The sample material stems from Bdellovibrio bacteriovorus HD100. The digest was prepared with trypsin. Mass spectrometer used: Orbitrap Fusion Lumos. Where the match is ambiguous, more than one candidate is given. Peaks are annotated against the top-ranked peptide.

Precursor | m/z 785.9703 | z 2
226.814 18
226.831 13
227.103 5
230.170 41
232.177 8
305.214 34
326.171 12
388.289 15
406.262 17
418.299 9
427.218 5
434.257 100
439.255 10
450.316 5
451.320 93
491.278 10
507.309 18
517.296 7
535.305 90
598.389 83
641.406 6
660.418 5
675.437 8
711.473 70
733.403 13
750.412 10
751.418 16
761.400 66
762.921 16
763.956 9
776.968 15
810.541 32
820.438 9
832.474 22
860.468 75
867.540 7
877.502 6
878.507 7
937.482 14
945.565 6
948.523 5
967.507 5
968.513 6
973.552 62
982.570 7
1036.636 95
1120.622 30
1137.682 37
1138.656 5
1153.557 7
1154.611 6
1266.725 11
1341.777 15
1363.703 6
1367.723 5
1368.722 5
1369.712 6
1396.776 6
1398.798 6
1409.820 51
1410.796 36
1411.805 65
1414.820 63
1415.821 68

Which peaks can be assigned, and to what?
451.320 y1 +K(tmtpro), 598.389 y2 +F, 711.473 y3 +L, 810.541 y4 +V, 1036.636 y6 +PE, 1137.682 y7 +T, 434.257 b1 +(tmtpro)-E, 535.305 b2 +T, 761.400 b4 +PE, 860.468 b5 +V, 973.552 b6 +L, 1120.622 b7 +F, 517.296 b2-H2O, 406.262 a1, 507.309 a2, 733.403 a4, 832.474 a5, 776.968 precursor-H2O^2, 227.103 internal PE, 326.171 internal PEV, 427.218 internal TPEV, 439.255 internal PEVL, 305.214 tag ion

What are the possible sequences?
(tmtpro)-ETPEVLFK(tmtpro)
Confidence: 0.99

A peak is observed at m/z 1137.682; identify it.
What appears at m/z 1137.682 is y7, namely the last 7 residues (TPEVLFK), charge 1+.

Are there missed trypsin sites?
Zero.